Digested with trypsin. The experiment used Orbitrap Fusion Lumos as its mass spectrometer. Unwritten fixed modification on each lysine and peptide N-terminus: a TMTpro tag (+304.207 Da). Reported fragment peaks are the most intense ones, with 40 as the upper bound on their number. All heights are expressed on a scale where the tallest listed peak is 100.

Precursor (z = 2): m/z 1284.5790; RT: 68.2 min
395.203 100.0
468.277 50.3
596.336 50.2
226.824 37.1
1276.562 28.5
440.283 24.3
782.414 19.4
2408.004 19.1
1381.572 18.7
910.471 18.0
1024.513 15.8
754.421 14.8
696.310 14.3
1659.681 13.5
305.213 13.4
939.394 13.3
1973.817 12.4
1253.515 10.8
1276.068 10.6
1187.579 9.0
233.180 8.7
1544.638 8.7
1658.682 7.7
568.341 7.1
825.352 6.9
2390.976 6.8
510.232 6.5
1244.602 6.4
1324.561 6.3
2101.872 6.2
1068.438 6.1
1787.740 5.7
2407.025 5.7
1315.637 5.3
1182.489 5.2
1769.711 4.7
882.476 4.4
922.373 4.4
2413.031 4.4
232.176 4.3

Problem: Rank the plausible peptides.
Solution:
* YQWQNYGAANENEWDGYR: 0.99

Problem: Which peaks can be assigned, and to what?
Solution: {"395.203": "y3", "510.232": "y4", "696.310": "y5", "825.352": "y6", "939.394": "y7", "1068.438": "y8", "1182.489": "y9", "1253.515": "y10", "1324.561": "y11", "1381.572": "y12", "1544.638": "y13", "1658.682": "y14", "468.277": "b1", "596.336": "b2", "782.414": "b3", "910.471": "b4", "1024.513": "b5", "1187.579": "b6", "1244.602": "b7", "1315.637": "b8", "922.373": "y7-NH3", "1769.711": "y15-NH3", "440.283": "a1", "568.341": "a2", "754.421": "a3", "882.476": "a4", "1276.068": "p-NH3^2+", "305.213": "whole tag", "1276.562": "p-NH3^2+ 13C", "1659.681": "y14 13C"}

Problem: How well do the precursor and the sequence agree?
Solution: Calculated m/z: 1284.5786; error: +0.3 ppm.

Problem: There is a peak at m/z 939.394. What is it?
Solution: m/z 939.394, ion y7, the last 7 residues (NEWDGYR), charge 1+.

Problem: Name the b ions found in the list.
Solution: b1, b2, b3, b4, b5, b6, b7 and b8.